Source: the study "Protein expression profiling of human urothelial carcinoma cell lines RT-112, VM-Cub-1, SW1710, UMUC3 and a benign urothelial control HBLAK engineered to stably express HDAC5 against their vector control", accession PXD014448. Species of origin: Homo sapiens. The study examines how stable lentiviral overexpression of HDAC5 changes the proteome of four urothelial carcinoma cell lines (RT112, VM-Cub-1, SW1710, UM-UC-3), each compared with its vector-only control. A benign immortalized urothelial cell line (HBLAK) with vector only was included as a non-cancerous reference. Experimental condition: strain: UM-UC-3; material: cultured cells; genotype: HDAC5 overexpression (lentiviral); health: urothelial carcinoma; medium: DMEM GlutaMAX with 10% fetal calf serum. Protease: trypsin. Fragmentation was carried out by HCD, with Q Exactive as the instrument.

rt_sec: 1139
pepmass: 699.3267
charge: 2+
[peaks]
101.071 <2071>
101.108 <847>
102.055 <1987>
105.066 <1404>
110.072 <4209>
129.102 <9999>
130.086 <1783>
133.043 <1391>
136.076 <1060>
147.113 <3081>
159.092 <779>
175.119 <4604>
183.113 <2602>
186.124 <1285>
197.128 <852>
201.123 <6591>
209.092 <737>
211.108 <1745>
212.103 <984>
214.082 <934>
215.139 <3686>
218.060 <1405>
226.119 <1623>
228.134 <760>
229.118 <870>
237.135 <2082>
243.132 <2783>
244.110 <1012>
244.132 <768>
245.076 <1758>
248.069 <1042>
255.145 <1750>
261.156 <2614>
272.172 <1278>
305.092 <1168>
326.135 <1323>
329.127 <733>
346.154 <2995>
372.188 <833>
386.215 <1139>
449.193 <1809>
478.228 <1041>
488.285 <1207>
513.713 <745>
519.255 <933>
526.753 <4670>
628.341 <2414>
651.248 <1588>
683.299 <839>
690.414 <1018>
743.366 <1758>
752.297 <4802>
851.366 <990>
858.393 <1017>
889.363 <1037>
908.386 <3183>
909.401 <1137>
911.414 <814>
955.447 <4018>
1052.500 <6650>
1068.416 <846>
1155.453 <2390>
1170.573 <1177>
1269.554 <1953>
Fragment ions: 101.108 a1; 102.055 immonium E; 133.043 immonium C(cam); 175.119 y1; 186.124 b2; 255.145 y2-NH3; 272.172 y2; 329.127 b3-NH3; 346.154 b3; 372.188 y6^2; 386.215 y3; 478.228 y8^2; 526.753 y9^2; 628.341 y5; 743.366 y6; 752.297 b7-H2O; 858.393 y7; 955.447 y8; 1052.500 y9; 1269.554 y11
Putative IDs:
  KGC[Carbamidomethyl]PPDDIENPR (0.99)
Modified residues: carbamidomethylation on C3
Elemental formula: C57H92N18O21S
Error: -1.2 ppm
Cleavages seen: 10 of 11
Source protein: Integrin beta-1 (ITGB1, P05556)
Protein positions: 73-84
Species: Homo sapiens
Likely also present: LESC[Carbamidomethyl]GVTSDNC[Carbamidomethyl]R (2+), giving 243.132 b2; 449.193 y3; 651.248 y5; 851.366 y7; 908.386 y8; 1068.416 y9; 1155.453 y10